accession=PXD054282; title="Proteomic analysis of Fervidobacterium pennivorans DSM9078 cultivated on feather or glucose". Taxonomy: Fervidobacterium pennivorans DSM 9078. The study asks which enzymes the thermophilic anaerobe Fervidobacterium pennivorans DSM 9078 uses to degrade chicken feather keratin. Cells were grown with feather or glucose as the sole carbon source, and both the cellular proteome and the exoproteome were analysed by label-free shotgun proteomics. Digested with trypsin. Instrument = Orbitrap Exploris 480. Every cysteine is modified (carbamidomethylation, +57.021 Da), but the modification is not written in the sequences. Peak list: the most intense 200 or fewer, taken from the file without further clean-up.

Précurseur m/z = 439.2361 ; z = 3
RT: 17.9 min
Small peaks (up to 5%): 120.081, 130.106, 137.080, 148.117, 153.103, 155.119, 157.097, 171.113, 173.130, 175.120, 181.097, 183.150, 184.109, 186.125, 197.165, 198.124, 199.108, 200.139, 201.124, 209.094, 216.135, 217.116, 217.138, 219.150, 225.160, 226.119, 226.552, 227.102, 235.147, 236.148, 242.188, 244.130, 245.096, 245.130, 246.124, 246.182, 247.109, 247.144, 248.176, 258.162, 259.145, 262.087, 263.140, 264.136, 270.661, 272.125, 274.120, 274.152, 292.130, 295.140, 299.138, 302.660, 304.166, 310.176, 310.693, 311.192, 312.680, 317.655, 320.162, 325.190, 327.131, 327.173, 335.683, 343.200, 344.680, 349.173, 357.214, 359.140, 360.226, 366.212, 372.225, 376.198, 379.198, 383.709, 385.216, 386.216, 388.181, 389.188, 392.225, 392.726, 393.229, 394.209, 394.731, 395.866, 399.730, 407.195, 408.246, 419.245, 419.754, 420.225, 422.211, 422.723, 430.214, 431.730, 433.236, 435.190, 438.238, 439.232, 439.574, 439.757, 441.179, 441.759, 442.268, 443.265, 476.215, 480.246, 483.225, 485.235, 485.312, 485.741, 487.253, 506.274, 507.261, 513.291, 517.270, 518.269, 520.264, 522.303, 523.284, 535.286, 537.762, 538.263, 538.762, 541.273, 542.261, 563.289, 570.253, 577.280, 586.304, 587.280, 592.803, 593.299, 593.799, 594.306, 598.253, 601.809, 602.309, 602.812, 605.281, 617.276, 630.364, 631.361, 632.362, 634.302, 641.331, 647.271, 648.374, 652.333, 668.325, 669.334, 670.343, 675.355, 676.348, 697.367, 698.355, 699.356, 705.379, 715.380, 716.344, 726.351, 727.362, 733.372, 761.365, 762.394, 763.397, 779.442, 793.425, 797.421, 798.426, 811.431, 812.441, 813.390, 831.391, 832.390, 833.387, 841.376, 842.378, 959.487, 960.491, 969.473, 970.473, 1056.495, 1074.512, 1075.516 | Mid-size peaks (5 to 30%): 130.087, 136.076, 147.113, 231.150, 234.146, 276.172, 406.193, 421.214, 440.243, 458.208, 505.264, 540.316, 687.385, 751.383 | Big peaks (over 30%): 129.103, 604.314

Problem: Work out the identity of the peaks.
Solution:
- y1 +K, 147.113
- y2 +S, 234.146
- y3 +D, 349.173
- y4 +G, 406.193
- y5 +V, 505.264
- y6 +Y, 668.325
- y7 +Y, 831.391
- y8 +K, 959.487
- y8^2, 480.246
- y9 +D, 1074.512
- y9^2, 537.762
- y10^2 +K, 601.809
- b2 +LK, 242.188
- b3 +D, 357.214
- b4 +K, 485.312
- b5 +Y, 648.374
- b6 +Y, 811.431
- y1-18, 129.103
- y1-17, 130.087
- y2-18, 216.135
- y2-17, 217.116
- y4-18, 388.181
- y5-18, 487.253
- y5-18^2, 244.130
- y9-18, 1056.495
- y10-18^2, 592.803
- y10-17^2, 593.299
- b2-17, 225.160
- b5-18, 630.364
- b6-18, 793.425
- prec-18^3, 433.236
- internal VGD, 272.125
- internal YVG, 320.162
- internal KDK, 372.225
- internal DKY, 407.195
- internal YVGD, 435.190
- internal YYVG, 483.225
- internal KDKY, 535.286
- Y immonium, 136.076
- y1-18 13C, 130.106
- Y immonium 13C, 137.080
- y1 13C, 148.117
- y2-18 13C, 217.138
- y2 13C, 235.147
- y2 13C2, 236.148
- y9^2 13C, 538.263
- y9^2 13C2, 538.762
- y10-17^2 13C, 593.799
- y10^2 13C, 602.309
- y10^2 13C2, 602.812
- y6 13C, 669.334
- y6 13C2, 670.343
- b6 13C, 812.441
- y7 13C, 832.390
- y7 13C2, 833.387
- y8 13C, 960.491
- y9 13C, 1075.516

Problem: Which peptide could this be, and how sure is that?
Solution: LKDKYYVGDSK - near certain

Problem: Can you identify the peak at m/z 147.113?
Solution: The m/z 147.113 peak is y1, meaning the last residue (K), charge 1+.

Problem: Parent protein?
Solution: Uncharacterized protein (Ferpe_0954, H9UC21), residues 74 to 84.

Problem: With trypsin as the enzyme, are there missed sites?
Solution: 2 missed: after K2 and K4.